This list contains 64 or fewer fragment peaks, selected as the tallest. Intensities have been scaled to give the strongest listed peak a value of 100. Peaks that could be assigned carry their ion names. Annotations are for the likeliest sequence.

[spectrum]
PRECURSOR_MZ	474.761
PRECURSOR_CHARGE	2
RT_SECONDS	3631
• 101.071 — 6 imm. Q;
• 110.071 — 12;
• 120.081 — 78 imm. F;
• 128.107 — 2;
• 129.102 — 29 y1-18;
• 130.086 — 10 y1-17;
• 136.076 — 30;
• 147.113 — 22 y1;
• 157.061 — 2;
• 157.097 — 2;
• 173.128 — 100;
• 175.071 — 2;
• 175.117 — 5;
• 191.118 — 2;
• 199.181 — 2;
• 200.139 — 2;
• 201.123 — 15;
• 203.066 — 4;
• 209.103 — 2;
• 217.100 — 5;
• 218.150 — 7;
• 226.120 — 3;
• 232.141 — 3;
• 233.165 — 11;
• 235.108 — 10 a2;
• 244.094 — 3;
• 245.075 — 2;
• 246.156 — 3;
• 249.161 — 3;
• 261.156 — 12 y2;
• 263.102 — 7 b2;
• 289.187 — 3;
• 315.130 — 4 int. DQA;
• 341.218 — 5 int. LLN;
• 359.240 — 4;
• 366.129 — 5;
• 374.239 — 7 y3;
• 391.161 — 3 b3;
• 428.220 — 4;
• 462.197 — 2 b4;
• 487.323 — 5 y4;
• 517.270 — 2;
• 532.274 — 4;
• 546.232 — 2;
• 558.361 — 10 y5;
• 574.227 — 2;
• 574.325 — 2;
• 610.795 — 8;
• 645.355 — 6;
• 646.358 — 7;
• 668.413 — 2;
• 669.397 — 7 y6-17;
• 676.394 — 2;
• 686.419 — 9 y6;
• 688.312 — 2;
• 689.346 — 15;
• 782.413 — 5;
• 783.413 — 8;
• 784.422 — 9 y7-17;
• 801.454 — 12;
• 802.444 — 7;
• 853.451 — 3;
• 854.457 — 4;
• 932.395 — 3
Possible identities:
#1 FDQALLNK - very strong
Mods: none; Theoretical neutral mass: 947.5076 Da; Share of listed intensity explained: 41%; Bond coverage: 6 of 7; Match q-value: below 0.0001
Looks chimeric with: SLSDYAHLNEAAK, 3+, precursor 473.57. Ions: b2 at 201.123, y2 at 218.150, y3 at 289.187, y5 at 532.274, y6 at 645.355, y7 at 782.413, y8 at 853.451

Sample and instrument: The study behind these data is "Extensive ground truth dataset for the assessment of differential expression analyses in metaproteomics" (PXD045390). Digestion: trypsin. The fragmentation method was HCD, and the measurements were made on Orbitrap Exploris 480.